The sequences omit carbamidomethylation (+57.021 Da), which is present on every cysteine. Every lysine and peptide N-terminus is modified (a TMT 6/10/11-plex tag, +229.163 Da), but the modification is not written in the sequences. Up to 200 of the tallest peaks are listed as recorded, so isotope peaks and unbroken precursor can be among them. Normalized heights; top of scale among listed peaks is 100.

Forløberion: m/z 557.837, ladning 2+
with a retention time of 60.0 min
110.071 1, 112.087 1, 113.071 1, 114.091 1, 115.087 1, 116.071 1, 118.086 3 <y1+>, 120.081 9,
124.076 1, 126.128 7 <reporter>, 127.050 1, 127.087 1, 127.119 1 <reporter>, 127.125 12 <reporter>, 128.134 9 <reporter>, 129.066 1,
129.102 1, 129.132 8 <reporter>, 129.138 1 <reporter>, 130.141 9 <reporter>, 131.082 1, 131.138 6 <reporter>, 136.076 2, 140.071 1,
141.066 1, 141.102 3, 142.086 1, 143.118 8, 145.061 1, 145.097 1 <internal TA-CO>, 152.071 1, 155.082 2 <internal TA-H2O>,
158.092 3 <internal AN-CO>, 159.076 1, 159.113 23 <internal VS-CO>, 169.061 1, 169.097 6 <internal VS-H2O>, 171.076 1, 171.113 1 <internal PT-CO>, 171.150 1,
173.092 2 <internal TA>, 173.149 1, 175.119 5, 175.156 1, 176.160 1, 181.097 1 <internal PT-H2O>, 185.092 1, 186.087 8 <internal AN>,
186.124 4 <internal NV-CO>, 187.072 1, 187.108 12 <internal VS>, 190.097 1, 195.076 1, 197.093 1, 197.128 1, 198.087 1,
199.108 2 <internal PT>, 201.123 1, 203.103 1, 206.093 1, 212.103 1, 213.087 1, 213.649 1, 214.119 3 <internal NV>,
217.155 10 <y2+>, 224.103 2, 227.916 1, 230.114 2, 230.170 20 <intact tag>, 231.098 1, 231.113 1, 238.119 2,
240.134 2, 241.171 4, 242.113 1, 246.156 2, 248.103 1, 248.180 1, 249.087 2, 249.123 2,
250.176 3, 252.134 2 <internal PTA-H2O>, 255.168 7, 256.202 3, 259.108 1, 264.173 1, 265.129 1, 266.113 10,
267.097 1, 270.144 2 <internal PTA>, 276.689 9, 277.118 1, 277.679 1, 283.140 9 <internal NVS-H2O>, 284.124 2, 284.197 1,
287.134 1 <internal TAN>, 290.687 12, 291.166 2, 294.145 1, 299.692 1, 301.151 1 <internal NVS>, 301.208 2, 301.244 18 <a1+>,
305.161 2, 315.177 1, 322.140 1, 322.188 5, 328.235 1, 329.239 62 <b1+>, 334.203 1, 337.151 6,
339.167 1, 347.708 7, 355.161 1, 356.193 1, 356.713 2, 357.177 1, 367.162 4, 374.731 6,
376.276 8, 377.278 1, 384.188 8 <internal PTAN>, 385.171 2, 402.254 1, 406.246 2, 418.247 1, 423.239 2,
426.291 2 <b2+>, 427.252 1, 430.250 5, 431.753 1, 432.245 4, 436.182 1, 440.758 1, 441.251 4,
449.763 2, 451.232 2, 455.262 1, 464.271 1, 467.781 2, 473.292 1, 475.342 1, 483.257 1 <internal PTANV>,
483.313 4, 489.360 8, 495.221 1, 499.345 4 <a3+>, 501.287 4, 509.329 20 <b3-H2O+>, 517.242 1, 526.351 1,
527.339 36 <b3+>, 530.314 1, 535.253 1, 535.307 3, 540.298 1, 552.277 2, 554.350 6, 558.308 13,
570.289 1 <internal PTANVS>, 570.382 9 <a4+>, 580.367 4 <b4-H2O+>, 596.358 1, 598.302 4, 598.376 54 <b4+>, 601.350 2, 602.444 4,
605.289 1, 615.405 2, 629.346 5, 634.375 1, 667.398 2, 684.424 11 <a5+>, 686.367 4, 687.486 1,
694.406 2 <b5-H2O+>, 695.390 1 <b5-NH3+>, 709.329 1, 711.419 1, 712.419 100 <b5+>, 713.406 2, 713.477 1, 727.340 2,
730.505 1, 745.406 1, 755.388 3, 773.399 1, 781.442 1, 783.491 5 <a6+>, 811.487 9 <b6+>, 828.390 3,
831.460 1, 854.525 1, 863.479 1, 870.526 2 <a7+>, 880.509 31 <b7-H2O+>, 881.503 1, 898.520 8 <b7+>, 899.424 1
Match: VPTANVSVV
Estimated probability: 99%
Modified residues: only the fixed ones; Molecular formula: C47[13C]4H88N11[15N]O15; Backbone bonds with an ion: 8 of 8; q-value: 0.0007; Organism: Homo sapiens; Observed mass: 1113.659 Da; Termini: one end was not made by the enzyme

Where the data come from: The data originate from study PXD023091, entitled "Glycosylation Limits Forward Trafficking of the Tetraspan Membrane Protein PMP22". The sample analysed here came from Homo sapiens. Recorded for this sample: strain: HEK293; material: cell lysate; treatment: anti-myc co-immunoprecipitation (PMP22 bait); extract: anti-myc immunoprecipitate; method: TMT 6-plex, MudPIT LC-MS/MS. The protein sample was treated with trypsin for digestion. Fragmentation by HCD.